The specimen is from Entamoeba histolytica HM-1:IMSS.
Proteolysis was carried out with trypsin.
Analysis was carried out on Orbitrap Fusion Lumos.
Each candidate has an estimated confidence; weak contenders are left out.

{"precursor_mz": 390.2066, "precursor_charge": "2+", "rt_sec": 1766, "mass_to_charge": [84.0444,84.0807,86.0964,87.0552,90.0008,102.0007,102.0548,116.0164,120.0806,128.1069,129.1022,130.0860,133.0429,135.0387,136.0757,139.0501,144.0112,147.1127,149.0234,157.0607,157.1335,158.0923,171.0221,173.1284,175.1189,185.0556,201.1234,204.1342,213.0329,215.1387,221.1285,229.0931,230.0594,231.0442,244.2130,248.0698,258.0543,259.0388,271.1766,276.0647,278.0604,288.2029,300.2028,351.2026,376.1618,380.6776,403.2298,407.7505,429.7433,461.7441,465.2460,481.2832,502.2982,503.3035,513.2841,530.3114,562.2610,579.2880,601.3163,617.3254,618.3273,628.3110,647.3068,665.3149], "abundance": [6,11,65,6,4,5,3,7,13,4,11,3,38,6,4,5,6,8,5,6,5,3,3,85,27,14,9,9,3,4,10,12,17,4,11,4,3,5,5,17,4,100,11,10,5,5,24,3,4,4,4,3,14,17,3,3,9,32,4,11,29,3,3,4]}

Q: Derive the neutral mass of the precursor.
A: 778.399 Da, i.e. (m/z − 1.00728) × 2.

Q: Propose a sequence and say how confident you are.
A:
- SINNFGK	very high

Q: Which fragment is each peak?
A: 147.1127: y1, 204.1342: y2, 351.2026: y3, 465.2460: y4, 579.2880: y5, 201.1234: b2, 129.1022: y1-H2O, 130.0860: y1-NH3, 562.2610: y5-NH3, 173.1284: a2, 376.1618: internal-NNF, 84.0807: immonium K-NH3, 86.0964: immonium L/I, 87.0552: immonium N, 120.0806: immonium F